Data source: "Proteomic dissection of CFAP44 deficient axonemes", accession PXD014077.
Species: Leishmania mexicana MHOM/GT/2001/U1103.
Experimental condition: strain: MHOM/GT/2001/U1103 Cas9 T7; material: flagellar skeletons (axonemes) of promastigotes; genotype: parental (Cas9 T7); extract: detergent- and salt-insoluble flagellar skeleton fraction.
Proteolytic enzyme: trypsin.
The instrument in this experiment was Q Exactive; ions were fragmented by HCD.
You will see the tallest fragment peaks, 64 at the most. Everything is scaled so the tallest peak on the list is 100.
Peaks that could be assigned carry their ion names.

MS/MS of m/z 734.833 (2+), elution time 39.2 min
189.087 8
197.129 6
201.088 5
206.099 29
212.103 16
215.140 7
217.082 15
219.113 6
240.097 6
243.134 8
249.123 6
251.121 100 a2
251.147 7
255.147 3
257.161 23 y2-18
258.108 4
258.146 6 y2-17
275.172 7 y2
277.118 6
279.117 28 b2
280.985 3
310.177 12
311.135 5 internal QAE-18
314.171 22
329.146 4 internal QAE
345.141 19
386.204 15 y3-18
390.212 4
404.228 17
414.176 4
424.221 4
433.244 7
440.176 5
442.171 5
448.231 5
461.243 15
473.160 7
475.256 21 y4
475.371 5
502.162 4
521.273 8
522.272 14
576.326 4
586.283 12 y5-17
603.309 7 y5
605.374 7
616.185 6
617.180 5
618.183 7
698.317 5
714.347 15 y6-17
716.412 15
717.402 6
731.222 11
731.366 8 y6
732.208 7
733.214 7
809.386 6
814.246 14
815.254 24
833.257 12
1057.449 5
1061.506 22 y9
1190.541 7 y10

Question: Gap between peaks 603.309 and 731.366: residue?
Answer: Peak-to-peak difference 128.057; matches glutamine (Q), residue mass 128.059.

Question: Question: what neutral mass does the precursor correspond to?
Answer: 1467.651 Da, the result of (m/z minus 1.00728) times 2.

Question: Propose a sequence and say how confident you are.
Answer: {"MFEGSWQQAEQK": "99%"}

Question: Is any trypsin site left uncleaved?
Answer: Zero.

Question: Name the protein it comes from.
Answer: Uncharacterized protein (LMXM_16_1100, E9AQR9), residues 458 to 469.

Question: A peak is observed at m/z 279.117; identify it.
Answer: The peak at m/z 279.117 is assigned to b2, which represents the first 2 residues (MF), charge 1+.